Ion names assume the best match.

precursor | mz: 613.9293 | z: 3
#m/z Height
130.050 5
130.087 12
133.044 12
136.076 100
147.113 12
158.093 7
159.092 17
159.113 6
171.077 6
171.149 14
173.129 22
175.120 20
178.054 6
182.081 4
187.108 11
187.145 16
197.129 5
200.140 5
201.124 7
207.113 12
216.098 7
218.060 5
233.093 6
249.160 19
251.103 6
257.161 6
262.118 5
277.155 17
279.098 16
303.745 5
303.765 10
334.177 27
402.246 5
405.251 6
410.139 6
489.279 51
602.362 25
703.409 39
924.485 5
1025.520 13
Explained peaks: [(175.12, "y1+ +R"), (402.25, "y3+ +QV"), (489.28, "y4+ +S"), (602.36, "y5+ +I"), (703.41, "y6+ +T"), (279.10, "b2+ +YD"), (410.14, "b3+ +M"), (158.09, "y1-NH3+"), (257.16, "y2-NH3+"), (251.10, "a2+"), (173.13, "int IS-CO"), (201.12, "int IS"), (216.10, "int SQ"), (218.06, "int C(cam)G"), (133.04, "imm. C(cam)"), (136.08, "imm. Y")]
Proposed peptide: YDMMTDC(cam)GYTISQVR (0.99)
Modified residues: carbamidomethylation on C7 | Elemental formula: C76H118N20O27S3 | Calculated monoisotopic mass: 1838.7637 Da | Error: +1.3 ppm | Cleavages seen: 7 of 14 | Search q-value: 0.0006 | Organism: Equus caballus | Precursor neutral mass: 1838.766 Da

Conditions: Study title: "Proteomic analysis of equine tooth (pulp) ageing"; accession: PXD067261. The sample analysed here came from Equus caballus. Label-free proteomics of horse cheek tooth dental pulp to characterise protein changes with ageing and dental disease. Teeth came from mature adult, old healthy and diseased (apical infection) horses, with old healthy teeth as age-matched controls for disease. Sample conditions: material: dental pulp of cheek tooth; extract: guanidine hydrochloride extract. Protease used: trypsin. The spectra were recorded on Q Exactive HF.